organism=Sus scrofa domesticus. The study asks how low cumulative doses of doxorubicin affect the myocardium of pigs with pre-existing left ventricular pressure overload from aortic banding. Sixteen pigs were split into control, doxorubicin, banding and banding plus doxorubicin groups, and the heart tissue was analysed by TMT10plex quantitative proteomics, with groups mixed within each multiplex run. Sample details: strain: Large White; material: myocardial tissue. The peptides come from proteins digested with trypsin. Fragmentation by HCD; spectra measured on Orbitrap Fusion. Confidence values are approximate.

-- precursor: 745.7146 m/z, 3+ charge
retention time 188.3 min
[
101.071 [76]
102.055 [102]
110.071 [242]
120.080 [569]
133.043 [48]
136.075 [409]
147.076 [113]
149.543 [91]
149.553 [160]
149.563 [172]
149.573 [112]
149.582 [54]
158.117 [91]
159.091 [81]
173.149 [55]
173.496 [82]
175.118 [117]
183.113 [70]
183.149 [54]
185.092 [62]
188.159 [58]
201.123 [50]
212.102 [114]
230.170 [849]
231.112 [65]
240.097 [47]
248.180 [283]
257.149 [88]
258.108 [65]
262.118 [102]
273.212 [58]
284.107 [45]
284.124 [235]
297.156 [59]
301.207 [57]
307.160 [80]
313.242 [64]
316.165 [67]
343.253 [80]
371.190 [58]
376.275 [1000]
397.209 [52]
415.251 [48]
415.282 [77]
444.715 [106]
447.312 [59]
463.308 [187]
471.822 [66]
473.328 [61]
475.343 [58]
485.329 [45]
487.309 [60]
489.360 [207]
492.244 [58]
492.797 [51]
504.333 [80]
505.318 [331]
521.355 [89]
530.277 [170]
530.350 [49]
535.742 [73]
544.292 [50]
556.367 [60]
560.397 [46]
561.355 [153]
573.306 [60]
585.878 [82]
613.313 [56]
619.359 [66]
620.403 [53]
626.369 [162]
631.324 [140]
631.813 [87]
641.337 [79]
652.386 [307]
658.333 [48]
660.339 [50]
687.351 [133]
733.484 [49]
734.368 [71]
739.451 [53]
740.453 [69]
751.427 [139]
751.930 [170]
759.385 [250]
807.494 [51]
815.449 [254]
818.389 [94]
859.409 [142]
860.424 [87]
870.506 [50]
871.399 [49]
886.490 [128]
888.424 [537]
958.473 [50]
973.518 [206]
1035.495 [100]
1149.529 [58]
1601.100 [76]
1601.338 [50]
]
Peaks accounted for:
101.071 → Q immonium
102.055 → E immonium
120.080 → F immonium
136.075 → Y immonium
230.170 → tag ion
273.212 → a1
301.207 → b1
376.275 → y1
415.251 → b2
487.309 → y2-18
505.318 → y2
530.277 → b3
613.313 → b4-18
631.324 → b4
652.386 → y3
759.385 → b5
815.449 → y4
860.424 → a6
871.399 → b6-17
886.490 → y5
888.424 → b6
973.518 → y6
1035.495 → b7
1149.529 → b8
Assignment: (+229.16)-ANDTQEFNLSAYFEK(+229.16) (prob. 99%)
Mods: a TMT 6/10/11-plex tag on the N-terminus and a TMT 6/10/11-plex tag on K15
Formula: C95[13C]8H153N21[15N]2O32
Error: -1.8 ppm
Bonds covered: 14 of 14
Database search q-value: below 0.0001
Precursor neutral mass: 2234.122 Da
Residues the ladder does not order: none